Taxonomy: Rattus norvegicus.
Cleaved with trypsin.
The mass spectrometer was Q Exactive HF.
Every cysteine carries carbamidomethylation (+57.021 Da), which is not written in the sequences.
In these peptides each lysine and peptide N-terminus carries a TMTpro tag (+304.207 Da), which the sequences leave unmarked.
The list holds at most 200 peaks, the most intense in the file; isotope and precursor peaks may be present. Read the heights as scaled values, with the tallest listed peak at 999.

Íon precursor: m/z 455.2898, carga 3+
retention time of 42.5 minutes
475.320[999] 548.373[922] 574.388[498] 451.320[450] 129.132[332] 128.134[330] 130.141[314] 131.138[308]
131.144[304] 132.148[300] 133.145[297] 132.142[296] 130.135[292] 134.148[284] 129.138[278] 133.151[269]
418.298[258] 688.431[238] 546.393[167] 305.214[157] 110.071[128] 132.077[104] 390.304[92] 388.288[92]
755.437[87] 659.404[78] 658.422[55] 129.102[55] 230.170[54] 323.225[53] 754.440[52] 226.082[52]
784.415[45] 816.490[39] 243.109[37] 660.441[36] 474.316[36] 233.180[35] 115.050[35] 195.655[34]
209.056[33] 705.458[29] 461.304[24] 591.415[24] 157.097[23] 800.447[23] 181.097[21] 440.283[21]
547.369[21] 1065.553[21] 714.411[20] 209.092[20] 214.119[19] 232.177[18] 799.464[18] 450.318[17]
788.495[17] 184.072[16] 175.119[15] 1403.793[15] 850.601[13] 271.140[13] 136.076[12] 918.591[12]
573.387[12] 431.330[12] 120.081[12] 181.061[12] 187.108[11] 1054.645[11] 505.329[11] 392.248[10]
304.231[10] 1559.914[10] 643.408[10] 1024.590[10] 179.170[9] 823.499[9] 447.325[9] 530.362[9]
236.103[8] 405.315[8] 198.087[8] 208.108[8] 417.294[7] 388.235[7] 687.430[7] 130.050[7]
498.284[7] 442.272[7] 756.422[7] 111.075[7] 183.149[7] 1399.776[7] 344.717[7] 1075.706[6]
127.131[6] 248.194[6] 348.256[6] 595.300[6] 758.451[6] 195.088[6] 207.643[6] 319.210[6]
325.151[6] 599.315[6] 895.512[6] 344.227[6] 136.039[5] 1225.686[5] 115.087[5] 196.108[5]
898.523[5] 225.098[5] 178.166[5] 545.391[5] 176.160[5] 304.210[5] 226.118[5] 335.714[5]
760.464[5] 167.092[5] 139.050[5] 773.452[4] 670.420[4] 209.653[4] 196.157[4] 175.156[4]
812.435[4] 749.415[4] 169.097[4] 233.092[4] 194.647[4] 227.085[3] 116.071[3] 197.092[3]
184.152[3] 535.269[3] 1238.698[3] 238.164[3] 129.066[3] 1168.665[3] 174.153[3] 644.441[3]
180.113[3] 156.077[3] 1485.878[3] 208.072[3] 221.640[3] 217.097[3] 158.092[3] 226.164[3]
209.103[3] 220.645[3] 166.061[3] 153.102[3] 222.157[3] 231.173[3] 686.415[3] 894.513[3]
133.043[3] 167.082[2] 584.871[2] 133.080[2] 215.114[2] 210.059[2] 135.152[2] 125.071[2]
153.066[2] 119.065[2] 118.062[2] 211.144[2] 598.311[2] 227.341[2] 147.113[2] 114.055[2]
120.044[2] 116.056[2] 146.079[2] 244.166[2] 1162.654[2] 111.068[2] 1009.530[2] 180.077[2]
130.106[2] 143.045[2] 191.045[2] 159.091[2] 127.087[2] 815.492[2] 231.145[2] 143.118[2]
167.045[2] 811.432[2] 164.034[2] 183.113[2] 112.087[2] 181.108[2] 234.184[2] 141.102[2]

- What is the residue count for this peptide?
  Peptide length = 7 residues.

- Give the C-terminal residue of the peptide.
  That is lysine (K).

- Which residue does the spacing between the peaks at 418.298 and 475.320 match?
  The interval measures 57.022 and matches glycine (G), residue mass 57.021.

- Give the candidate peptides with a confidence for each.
  - IGVNQPK: 0.99

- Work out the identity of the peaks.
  {"127.13": "reporter", "128.13": "reporter", "129.10": "internal GV-CO", "129.13": "reporter", "129.14": "reporter", "130.14": "reporter", "130.14": "reporter", "131.14": "reporter", "131.14": "reporter", "132.14": "reporter", "132.15": "reporter", "133.15": "reporter", "133.15": "reporter", "134.15": "reporter", "135.15": "reporter", "157.10": "internal GV", "214.12": "internal VN", "215.11": "internal NQ-CO", "226.12": "internal QP", "226.16": "y1++", "243.11": "internal NQ", "271.14": "internal GVN", "305.21": "tag ion", "390.30": "a1+", "418.30": "b1+", "447.33": "a2+", "451.32": "y1+", "475.32": "b2+", "530.36": "y2-H2O+", "546.39": "a3+", "548.37": "y2+", "574.39": "b3+", "658.42": "y3-H2O+", "659.40": "y3-NH3+", "660.44": "a4+", "670.42": "b4-H2O+", "688.43": "b4+", "773.45": "y4-NH3+", "788.50": "a5+", "799.46": "b5-NH3+", "816.49": "b5+"}